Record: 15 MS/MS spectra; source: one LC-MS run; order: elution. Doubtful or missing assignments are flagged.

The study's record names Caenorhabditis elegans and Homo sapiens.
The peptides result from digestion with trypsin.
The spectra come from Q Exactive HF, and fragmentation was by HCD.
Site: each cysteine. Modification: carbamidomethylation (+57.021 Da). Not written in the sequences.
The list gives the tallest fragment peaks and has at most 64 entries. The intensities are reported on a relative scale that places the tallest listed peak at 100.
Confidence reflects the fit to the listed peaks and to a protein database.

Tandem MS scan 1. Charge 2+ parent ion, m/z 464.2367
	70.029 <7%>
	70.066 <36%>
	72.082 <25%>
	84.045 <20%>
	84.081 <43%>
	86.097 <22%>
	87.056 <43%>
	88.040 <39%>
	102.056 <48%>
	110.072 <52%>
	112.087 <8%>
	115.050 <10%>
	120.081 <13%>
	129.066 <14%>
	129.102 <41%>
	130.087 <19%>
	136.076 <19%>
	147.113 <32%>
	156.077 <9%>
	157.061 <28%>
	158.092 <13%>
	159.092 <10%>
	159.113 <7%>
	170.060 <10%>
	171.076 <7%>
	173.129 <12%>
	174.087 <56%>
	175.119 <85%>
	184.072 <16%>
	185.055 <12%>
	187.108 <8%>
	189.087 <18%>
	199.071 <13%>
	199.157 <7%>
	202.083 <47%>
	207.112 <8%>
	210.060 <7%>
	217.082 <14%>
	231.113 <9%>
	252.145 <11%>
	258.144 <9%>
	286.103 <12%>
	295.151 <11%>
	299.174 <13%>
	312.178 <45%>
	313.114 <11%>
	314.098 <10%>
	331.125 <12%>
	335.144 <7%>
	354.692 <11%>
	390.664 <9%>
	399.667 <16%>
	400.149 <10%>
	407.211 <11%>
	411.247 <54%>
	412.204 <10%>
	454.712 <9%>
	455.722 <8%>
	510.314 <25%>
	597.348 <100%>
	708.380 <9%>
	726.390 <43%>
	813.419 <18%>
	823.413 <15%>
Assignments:
175.119,y1
312.178,y2
411.247,y3
510.314,y4
597.348,y5
299.174,y5^2
726.390,y6
813.419,y7
407.211,y7^2
202.083,b2
331.125,b3
158.092,y1-17
295.151,y2-17
708.380,y6-18
354.692,y6-18^2
184.072,b2-18
185.055,b2-17
313.114,b3-18
314.098,b3-17
400.149,b4-18
87.056,a1
174.087,a2
455.722,precursor-17^2
159.113,int. SV-28
187.108,int. SV
189.087,int. SE-28
199.071,int. SE-18
217.082,int. SE
72.082,V immonium
84.045,E-18 immonium
102.056,E immonium
110.072,H immonium
112.087,R-17 immonium
Interpretation: NSESVVHR
Reliability: 0.99

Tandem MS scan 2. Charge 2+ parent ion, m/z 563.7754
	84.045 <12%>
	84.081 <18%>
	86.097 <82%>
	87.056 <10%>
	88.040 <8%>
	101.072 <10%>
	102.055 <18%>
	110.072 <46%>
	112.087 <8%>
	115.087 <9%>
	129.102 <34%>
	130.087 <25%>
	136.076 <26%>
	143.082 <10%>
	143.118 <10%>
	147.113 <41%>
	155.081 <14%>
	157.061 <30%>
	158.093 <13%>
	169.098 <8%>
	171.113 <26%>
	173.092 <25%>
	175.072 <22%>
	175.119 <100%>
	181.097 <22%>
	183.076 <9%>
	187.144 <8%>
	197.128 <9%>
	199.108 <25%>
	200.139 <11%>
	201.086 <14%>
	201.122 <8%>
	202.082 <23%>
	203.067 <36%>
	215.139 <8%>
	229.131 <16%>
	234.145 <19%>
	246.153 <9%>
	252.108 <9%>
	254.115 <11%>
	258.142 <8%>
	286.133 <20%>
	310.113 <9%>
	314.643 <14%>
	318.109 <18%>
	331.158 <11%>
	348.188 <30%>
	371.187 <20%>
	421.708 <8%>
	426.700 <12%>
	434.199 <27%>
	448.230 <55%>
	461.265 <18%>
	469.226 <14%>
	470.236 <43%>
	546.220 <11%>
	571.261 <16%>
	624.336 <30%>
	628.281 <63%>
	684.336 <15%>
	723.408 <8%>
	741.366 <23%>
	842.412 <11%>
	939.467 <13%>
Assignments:
147.113,y1
234.145,y2
348.188,y3
624.336,y5
723.408,y6
203.067,b2
129.102,y1-18
130.087,y1-17
331.158,y3-17
175.072,a2
84.081,K-17 immonium
86.097,L/I immonium
87.056,N immonium
88.040,D immonium
136.076,Y immonium
Interpretation: SDSNVYINSK
Reliability: 0.99

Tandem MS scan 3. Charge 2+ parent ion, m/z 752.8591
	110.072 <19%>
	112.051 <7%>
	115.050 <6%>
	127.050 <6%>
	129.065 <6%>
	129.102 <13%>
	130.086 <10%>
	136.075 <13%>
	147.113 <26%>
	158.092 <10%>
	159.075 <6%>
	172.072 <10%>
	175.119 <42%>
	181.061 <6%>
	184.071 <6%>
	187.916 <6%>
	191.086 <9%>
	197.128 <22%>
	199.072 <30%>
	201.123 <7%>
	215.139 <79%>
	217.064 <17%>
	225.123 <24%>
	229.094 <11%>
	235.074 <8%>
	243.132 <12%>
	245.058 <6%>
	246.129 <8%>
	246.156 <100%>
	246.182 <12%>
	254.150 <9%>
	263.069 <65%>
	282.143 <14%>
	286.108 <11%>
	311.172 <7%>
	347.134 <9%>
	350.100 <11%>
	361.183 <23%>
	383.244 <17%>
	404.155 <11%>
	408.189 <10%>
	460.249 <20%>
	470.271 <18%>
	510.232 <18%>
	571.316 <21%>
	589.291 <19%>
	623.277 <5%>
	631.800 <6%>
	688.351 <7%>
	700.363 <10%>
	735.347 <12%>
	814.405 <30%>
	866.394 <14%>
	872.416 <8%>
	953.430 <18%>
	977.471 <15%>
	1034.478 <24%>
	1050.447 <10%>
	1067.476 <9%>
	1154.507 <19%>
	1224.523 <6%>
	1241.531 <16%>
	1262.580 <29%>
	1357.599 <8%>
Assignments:
147.113,y1
246.182,y2
383.244,y3
470.271,y4
571.316,y5
700.363,y6
814.405,y7
977.471,y8
1034.478,y9
1262.580,y12
631.800,y12^2
243.132,b2
129.102,y1-18
130.086,y1-17
623.277,y12-17^2
225.123,b2-18
282.143,b3-18
510.232,b6-18
1241.531,b12-18
215.139,a2
229.094,int. GGN
110.072,H immonium
136.075,Y immonium
Interpretation: ELGGNGYNETSHVK
Reliability: 0.99
Probably co-isolated: M[+15.9949]DSSNSNYEVDAR/2 at m/z 752.31, with y1 175.119, y2 246.156, b2 263.069, b3 350.100, y3 361.183, y4 460.249, y5 589.291, y8 953.430, y9 1067.476, y10 1154.507

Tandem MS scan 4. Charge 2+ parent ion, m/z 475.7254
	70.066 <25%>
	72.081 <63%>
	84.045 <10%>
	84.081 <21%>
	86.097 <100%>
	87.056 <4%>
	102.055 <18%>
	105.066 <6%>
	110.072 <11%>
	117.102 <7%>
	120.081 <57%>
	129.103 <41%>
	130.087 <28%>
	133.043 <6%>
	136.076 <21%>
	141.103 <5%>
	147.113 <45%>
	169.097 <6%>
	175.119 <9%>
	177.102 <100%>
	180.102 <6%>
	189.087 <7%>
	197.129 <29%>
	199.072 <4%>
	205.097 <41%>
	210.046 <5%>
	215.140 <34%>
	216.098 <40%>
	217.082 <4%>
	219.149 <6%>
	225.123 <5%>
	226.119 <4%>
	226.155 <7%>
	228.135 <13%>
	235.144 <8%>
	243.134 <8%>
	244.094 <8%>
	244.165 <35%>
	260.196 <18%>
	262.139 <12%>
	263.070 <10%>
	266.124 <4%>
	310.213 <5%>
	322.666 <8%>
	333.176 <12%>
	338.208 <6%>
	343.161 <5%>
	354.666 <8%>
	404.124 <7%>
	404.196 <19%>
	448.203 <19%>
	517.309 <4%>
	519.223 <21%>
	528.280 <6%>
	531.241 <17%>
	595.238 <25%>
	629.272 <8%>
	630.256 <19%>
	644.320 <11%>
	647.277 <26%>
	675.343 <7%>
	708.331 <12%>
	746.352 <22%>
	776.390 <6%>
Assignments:
147.113,y1
244.165,y2
404.196,y3
519.223,y4
647.277,y5
746.352,y6
205.097,b2
129.103,y1-18
130.087,y1-17
226.155,y2-18
629.272,y5-18
630.256,y5-17
177.102,a2
216.098,int. QD-28
228.135,int. VQ
244.094,int. QD
343.161,int. VQD
404.124,int. QDC
70.066,P immonium
72.081,V immonium
84.045,Q-17 immonium
84.081,K-17 immonium
120.081,F immonium
133.043,C(cam) immonium
Interpretation: GFVQDCPK
Reliability: 0.99

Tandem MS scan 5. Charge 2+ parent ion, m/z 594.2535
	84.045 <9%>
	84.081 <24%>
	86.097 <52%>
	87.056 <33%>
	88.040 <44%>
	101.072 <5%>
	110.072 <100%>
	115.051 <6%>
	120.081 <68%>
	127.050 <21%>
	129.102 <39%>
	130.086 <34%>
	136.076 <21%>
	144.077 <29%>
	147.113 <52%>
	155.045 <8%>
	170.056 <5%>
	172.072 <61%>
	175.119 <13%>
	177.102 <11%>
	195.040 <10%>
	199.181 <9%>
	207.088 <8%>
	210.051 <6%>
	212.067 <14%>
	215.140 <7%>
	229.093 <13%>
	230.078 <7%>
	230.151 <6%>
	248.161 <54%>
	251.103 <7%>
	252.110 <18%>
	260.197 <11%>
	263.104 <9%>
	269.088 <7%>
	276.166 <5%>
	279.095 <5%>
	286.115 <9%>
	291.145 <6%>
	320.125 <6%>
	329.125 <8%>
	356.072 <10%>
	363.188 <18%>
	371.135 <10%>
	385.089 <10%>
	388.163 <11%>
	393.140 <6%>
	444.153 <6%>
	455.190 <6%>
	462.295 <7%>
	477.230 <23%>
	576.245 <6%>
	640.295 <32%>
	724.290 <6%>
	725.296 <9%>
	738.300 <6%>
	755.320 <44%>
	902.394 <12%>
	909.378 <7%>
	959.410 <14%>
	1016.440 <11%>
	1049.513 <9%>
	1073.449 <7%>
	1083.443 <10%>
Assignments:
147.113,y1
248.161,y2
363.188,y3
477.230,y4
640.295,y5
755.320,y6
902.394,y7
959.410,y8
1016.440,y9
1073.449,y10
172.072,b2
229.093,b3
286.115,b4
129.102,y1-18
130.086,y1-17
230.151,y2-18
738.300,y6-17
155.045,b2-17
212.067,b3-17
269.088,b4-17
87.056,a1
144.077,a2
115.051,int. GG
230.078,int. ND
251.103,int. DY-28
263.104,int. FD
279.095,int. DY
320.125,int. GFD
393.140,int. DYN
84.081,K-17 immonium
88.040,D immonium
120.081,F immonium
136.076,Y immonium
Interpretation: NGGGFDYNDTK
Reliability: 0.99

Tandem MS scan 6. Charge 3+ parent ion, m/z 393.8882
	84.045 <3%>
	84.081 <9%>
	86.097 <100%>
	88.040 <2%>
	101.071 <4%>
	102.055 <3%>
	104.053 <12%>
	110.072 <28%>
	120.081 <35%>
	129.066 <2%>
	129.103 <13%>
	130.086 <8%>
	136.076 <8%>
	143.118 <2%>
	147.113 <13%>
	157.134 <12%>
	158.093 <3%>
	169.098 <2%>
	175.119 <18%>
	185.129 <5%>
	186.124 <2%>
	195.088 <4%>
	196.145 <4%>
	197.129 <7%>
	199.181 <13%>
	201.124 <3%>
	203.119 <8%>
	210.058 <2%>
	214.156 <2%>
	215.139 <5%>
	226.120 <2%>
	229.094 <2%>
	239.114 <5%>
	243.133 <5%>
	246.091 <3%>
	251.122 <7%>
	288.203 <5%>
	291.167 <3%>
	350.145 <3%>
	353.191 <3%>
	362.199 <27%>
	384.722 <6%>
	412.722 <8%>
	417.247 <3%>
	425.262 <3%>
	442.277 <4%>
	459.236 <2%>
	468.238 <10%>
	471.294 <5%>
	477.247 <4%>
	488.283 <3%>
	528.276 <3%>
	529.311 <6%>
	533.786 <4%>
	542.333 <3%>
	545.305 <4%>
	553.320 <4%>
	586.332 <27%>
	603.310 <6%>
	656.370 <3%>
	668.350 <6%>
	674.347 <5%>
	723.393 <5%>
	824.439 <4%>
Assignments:
175.119,y1
288.203,y2
442.277,y4
529.311,y5
586.332,y6
723.393,y7
362.199,y7^2
824.439,y8
412.722,y8^2
477.247,y9^2
533.786,y10^2
158.093,y1-17
353.191,y7-18^2
468.238,y9-18^2
199.181,a2
195.088,int. HG
215.139,int. IE-28
239.114,int. TH
243.133,int. IE
84.045,E-18 immonium
86.097,L/I immonium
102.055,E immonium
110.072,H immonium
Interpretation: IIETHGSGPLR
Reliability: 0.99

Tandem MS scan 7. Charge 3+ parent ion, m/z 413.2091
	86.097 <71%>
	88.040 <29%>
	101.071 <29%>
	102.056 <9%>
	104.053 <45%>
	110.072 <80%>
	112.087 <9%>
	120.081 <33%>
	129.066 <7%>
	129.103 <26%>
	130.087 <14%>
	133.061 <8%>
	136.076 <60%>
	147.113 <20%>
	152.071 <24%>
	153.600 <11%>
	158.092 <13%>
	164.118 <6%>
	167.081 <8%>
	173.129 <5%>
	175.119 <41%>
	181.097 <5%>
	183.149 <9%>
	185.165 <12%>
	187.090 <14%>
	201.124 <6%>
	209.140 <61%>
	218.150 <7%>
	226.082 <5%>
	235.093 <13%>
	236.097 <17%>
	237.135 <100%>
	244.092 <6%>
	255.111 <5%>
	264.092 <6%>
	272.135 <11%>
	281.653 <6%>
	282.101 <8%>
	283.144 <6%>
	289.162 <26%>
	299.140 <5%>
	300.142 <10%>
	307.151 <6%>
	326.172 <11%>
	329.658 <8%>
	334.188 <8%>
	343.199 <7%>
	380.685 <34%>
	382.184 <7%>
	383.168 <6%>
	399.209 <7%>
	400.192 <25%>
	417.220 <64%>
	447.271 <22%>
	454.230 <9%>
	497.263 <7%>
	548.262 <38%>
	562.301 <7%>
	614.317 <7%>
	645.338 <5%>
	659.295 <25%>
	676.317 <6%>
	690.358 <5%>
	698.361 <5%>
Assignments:
175.119,y1
289.162,y2
417.220,y3
548.262,y4
676.317,y5
237.135,b2
334.188,b3
447.271,b4
562.301,b5
281.653,b5^2
690.358,b6
158.092,y1-17
272.135,y2-17
399.209,y3-18
400.192,y3-17
659.295,y5-17
209.140,a2
244.092,int. DQ
326.172,int. PLD
454.230,int. PLDQ
86.097,L/I immonium
88.040,D immonium
101.071,Q immonium
104.053,M immonium
110.072,H immonium
112.087,R-17 immonium
Interpretation: HVPLDQMQNR
Reliability: 0.99

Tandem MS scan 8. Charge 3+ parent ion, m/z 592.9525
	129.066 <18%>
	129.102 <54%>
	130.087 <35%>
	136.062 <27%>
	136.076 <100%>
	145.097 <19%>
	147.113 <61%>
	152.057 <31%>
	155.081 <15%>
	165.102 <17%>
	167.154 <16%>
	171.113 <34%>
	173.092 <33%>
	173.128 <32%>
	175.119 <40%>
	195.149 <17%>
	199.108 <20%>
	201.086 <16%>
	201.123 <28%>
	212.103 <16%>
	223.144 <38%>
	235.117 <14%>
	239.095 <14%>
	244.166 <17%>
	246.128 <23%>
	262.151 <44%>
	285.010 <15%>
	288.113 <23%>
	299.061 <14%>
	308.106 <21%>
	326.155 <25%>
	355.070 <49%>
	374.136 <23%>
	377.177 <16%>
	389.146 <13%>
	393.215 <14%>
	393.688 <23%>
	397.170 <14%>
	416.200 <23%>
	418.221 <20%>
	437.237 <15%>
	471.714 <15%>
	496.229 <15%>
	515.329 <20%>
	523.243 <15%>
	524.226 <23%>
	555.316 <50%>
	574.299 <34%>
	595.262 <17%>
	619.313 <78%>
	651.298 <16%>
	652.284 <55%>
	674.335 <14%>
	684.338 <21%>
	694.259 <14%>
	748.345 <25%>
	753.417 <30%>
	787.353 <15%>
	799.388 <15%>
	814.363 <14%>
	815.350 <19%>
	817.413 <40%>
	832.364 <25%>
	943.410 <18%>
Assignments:
147.113,y1
393.215,y3
619.313,y5
817.413,y7
832.364,b7
129.102,y1-18
130.087,y1-17
555.316,y5-64
753.417,y7-64
523.243,b4-18
524.226,b4-17
595.262,b5-17
651.298,b6-18
652.284,b6-17
326.155,b6-18^2
814.363,b7-18
815.350,b7-17
943.410,b8-17
471.714,b8-18^2
374.136,int. PEM[+15.9949]
136.076,Y immonium
Interpretation: QQFHAGYQPTPEM[+15.9949]VK
Reliability: 0.90

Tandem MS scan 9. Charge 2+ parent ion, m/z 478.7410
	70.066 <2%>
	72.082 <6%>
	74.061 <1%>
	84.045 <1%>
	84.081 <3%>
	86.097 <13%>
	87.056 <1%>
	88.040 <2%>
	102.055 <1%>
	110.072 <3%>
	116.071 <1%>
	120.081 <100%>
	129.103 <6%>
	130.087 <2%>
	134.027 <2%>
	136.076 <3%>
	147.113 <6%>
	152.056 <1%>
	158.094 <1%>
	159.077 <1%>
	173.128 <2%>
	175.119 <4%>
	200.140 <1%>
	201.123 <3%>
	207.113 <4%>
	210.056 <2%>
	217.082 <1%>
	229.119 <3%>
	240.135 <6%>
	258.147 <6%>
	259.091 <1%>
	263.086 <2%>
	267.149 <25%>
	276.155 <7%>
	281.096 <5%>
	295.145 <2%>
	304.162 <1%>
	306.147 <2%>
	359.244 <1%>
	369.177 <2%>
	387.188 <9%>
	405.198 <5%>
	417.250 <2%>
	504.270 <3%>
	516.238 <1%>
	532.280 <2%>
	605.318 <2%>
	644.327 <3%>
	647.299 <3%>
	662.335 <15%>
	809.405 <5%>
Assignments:
147.113,y1
276.155,y2
405.198,y3
504.270,y4
605.318,y5
662.335,y6
809.405,y7
295.145,b2
129.103,y1-18
130.087,y1-17
258.147,y2-18
387.188,y3-18
644.327,y6-18
267.149,a2
159.077,int. GT
173.128,int. TV-28
201.123,int. TV
229.119,int. VE
259.091,int. EE
306.147,int. FGT
72.082,V immonium
74.061,T immonium
84.045,E-18 immonium
84.081,K-17 immonium
102.055,E immonium
120.081,F immonium
Interpretation: FFGTVEEK
Reliability: 0.99

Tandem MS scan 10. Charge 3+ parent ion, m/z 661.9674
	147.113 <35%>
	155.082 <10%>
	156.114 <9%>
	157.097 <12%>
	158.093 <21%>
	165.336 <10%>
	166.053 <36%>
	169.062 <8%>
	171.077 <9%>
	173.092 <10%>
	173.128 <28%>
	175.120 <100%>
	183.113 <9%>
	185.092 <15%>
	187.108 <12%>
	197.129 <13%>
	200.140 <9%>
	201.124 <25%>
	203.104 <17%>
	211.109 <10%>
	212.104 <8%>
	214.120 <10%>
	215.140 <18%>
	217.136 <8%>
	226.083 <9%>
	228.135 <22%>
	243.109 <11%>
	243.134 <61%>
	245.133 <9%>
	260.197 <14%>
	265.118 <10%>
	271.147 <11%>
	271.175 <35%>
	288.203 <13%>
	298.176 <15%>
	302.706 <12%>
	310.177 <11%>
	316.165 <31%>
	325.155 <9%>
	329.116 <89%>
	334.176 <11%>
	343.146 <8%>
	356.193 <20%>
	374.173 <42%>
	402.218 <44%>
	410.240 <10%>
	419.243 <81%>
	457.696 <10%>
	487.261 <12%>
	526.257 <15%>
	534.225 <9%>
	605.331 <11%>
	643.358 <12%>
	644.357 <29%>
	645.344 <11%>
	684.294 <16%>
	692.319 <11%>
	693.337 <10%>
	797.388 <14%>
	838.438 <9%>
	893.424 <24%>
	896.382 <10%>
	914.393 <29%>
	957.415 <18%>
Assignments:
147.113,y1
260.197,y2
797.388,y6
957.415,y7
203.104,b2
684.294,b6
914.393,b8
457.696,b8^2
605.331,y5-64
893.424,y7-64
185.092,b2-18
896.382,b8-18
Interpretation: TTTDHQTEICQDM[+15.9949]FLK
Reliability: 0.90

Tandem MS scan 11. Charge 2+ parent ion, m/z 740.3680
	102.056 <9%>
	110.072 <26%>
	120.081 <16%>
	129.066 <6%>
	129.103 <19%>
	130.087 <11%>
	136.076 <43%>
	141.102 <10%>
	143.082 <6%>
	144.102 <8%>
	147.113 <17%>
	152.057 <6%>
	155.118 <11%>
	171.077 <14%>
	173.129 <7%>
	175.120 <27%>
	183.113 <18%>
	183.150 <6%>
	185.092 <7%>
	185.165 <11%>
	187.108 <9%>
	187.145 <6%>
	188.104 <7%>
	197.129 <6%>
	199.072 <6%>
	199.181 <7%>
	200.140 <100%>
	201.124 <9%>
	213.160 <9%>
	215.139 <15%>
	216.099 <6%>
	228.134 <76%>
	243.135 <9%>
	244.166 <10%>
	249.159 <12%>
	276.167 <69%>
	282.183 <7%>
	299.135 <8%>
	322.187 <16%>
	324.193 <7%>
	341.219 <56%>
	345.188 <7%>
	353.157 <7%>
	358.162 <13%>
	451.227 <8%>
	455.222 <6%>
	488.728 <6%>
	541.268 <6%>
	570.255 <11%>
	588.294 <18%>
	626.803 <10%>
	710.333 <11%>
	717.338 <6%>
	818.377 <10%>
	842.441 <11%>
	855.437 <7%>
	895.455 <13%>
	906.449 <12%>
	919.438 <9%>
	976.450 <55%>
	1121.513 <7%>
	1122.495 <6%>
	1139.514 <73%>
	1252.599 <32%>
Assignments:
175.120,y1
322.187,y2
451.227,y3
588.294,y4
717.338,y5
818.377,y6
919.438,y7
976.450,y8
488.728,y8^2
1139.514,y9
570.255,y9^2
1252.599,y10
626.803,y10^2
228.134,b2
341.219,b3
1121.513,y9-18
1122.495,y9-17
324.193,b3-17
200.140,a2
102.056,E immonium
110.072,H immonium
120.081,F immonium
136.076,Y immonium
Interpretation: NLLYGTTEHEFR
Reliability: 0.99

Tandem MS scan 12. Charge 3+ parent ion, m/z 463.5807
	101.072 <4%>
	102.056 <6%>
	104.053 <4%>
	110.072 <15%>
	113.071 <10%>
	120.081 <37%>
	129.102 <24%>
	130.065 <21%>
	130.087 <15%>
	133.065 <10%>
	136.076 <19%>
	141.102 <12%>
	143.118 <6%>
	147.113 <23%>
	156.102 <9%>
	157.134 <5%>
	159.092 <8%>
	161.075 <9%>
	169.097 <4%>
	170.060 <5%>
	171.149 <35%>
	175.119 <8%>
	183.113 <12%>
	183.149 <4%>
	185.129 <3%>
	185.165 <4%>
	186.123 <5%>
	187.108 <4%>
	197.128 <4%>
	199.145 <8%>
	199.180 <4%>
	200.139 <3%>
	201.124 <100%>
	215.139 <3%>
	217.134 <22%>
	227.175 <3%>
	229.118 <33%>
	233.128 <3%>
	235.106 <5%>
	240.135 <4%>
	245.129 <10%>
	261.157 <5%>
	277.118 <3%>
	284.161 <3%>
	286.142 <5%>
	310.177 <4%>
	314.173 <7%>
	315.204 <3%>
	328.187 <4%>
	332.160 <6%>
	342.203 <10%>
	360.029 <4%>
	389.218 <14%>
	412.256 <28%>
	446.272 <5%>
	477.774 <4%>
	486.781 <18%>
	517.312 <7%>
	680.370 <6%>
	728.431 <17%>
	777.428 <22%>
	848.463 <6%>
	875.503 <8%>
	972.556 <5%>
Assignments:
147.113,y1
315.204,y3
412.256,y4
728.431,y7
875.503,y8
972.556,y9
486.781,y9^2
229.118,b2
286.142,b3
129.102,y1-18
130.087,y1-17
200.139,y2-18
477.774,y9-18^2
201.124,a2
141.102,int. PA-28
169.097,int. PA
217.134,int. PF-28
245.129,int. PF
332.160,int. PFS
104.053,M immonium
120.081,F immonium
Interpretation: DIGMPFSTKPPAK
Reliability: 0.99

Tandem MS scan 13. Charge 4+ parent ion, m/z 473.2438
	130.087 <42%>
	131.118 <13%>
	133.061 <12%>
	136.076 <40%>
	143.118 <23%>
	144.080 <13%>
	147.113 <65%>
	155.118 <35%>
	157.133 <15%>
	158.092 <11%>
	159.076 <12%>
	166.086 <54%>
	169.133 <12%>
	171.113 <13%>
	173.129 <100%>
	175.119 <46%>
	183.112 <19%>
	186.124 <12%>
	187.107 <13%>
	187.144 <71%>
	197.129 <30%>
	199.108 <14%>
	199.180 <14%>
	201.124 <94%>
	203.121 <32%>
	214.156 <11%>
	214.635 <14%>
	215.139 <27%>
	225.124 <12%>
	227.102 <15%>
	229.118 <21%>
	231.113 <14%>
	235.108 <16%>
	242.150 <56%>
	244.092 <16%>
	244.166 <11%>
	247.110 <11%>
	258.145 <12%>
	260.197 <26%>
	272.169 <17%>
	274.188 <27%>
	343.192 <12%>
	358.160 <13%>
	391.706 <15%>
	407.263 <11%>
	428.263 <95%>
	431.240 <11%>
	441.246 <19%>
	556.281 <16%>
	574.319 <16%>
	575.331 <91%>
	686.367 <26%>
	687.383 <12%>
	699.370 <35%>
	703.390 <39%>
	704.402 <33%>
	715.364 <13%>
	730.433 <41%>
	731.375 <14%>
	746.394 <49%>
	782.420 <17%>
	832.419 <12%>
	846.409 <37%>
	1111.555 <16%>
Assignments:
147.113,y1
431.240,y3
1111.555,y10
556.281,y10^2
130.087,y1-17
235.108,a2
Interpretation: FDQLFKPESGPVNHFK
Reliability: 0.60

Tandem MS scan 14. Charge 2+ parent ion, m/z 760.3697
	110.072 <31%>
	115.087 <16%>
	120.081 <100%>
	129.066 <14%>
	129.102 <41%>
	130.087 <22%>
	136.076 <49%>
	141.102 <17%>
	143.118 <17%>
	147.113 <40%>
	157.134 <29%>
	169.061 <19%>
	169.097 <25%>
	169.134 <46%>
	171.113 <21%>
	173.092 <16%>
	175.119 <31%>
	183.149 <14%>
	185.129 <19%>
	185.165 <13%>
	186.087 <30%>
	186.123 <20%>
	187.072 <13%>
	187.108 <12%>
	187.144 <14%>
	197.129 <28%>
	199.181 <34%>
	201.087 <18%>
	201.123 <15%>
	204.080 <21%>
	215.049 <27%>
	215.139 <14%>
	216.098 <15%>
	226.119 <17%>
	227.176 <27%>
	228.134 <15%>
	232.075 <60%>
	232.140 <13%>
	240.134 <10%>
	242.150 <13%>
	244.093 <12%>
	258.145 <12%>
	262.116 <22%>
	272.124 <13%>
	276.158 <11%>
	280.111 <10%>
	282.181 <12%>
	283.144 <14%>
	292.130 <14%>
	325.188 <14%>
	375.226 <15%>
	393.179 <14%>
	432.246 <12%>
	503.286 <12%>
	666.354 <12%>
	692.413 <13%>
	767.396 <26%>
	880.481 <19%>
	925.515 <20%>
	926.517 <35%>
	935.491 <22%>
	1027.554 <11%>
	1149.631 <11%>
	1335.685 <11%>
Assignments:
147.113,y1
276.158,y2
375.226,y3
503.286,y4
666.354,y5
767.396,y6
880.481,y7
1027.554,y8
232.075,b2
129.102,y1-18
130.087,y1-17
258.145,y2-18
204.080,a2
393.179,int. TYQ
120.081,F immonium
136.076,Y immonium
Interpretation: ACFNFITYQVEK
Reliability: 0.99

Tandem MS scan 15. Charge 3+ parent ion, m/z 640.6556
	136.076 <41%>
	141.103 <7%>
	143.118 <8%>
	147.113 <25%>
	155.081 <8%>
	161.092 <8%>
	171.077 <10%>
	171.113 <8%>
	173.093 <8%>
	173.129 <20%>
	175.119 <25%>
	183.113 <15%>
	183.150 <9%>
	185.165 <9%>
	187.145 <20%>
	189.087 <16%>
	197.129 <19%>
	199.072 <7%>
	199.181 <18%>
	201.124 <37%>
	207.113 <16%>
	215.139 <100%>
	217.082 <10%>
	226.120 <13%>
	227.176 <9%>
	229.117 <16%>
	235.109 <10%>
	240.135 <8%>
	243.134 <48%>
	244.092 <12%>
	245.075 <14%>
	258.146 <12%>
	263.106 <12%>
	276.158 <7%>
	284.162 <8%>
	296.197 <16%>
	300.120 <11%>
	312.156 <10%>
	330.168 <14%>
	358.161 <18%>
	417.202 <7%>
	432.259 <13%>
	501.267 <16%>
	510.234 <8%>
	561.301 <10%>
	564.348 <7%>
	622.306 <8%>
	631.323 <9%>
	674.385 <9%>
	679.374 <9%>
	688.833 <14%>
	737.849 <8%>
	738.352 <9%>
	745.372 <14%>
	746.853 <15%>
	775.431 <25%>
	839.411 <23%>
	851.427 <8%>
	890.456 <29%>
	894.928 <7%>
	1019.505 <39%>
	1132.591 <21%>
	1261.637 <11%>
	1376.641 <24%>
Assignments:
147.113,y1
276.158,y2
432.259,y3
561.301,y4
674.385,y5
775.431,y6
890.456,y7
1019.505,y8
1132.591,y9
1261.637,y10
631.323,y10^2
1376.641,y11
688.833,y11^2
745.372,y12^2
839.411,y14^2
243.134,b2
330.168,b3
258.146,y2-18
622.306,y10-18^2
894.928,y15-18^2
312.156,b3-18
215.139,a2
161.092,int. ST-28
171.077,int. ST-18
189.087,int. ST
199.072,int. ES-18
201.124,int. LD-28
217.082,int. ES
229.117,int. LD
358.161,int. LDE
417.202,int. STLD
Interpretation: LESTLDELEDTLEREK
Reliability: 0.99